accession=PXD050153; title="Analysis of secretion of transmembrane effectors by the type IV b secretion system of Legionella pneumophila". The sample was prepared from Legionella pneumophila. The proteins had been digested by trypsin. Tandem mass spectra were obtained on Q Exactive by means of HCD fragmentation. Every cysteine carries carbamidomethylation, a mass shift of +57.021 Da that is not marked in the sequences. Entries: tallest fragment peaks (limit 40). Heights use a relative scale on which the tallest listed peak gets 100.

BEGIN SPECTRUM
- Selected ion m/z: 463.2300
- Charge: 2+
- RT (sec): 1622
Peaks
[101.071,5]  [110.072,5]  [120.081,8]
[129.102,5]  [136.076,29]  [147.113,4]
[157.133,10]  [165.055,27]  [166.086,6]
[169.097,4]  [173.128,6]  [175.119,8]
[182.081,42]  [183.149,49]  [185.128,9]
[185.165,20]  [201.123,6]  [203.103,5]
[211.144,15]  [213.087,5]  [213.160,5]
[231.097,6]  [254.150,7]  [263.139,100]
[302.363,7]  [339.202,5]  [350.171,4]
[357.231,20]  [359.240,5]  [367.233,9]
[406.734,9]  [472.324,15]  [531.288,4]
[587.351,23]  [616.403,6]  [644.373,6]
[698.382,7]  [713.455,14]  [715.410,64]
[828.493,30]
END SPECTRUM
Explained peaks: y1+ = 182.08; b2+ = 185.13; a2+ = 157.13; Y immonium = 136.08
Candidate: ALETESIY
Confidence in the match: very low
Competing matches: none